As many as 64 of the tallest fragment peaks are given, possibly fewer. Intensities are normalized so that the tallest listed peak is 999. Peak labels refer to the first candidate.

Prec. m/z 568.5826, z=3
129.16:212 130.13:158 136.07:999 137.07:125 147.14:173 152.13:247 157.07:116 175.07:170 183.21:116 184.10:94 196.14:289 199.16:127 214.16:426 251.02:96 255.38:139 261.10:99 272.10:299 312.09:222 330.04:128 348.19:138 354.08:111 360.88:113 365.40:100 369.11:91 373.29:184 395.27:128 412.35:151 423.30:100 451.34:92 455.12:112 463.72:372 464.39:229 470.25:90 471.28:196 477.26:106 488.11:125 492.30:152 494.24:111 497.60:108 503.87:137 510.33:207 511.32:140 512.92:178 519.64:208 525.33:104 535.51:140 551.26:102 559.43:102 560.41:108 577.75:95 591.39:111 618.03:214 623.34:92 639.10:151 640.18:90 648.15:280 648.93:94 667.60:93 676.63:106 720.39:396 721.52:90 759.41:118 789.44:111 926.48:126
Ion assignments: 175.07 is y1, 272.10 is y2, 373.29 is y3, 510.33 is y4, 623.34 is y5, 720.39 is y6, 512.92 is y8²⁺, 618.03 is y10²⁺, 312.09 is b3, 369.11 is b4, 470.25 is b5, 463.72 is y8-H3PO4²⁺, 214.16 is b3-H3PO4, 157.07 is b2-H3PO4 or y1-H2O, 492.30 is b10-H3PO4²⁺ or y4-H2O, 721.52 is y6 M+1
Best candidate: SS[+79.9663]GGTPLHS[+79.9663]PLHTPR
Assignment confidence: likely, 70%
Next best: S[+79.9663]SGGTPLHS[+79.9663]PLHTPR [unlikely, 25%]; SSGGT[+79.9663]PLHS[+79.9663]PLHTPR [unlikely, 5%]
The site of the modification is ambiguous.
Protein: Serine/threonine-protein kinase BRSK1 (Brsk1, Q5RJI5)
Position in protein: 511-525
Species: Mus musculus

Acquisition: Source organism: Mus musculus. These spectra were measured on Orbitrap Fusion Lumos. MS2 resolution: low (0.5 m/z tolerance).